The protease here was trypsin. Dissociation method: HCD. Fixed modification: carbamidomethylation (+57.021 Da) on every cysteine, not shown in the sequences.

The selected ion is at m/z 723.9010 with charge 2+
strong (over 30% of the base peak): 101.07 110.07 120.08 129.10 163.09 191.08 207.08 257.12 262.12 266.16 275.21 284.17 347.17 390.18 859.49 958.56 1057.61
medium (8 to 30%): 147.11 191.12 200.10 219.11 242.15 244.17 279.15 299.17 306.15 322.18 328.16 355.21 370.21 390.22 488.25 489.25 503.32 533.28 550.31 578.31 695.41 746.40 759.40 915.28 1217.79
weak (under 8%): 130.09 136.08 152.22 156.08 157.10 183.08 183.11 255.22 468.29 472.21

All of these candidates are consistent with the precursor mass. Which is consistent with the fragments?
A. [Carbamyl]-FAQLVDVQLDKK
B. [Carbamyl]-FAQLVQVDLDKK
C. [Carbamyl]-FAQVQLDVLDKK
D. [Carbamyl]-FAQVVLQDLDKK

The peptide is [Carbamyl]-FAQVVLQDLDKK (D). Matched fragment ions of the b and y series: 7 for A, 7 for B, 9 for C and 11 for D.

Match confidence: 99%
Interpreted peaks: 191.08: b(1) | 163.09: a(1) | 262.12: b(2) | 129.10: y(1)-H2O | 120.08: F immonium | 390.18: b(3) | 958.56: y(8) | 859.49: y(7) | 101.07: Q immonium | 1057.61: y(9) | 275.21: y(2) | 200.10: internal-AQ | 489.25: b(4) | 147.11: y(1) | 746.40: y(6) | 242.15: internal-LQ | 299.17: internal-AQV | 503.32: y(4) | 130.09: y(1)-NH3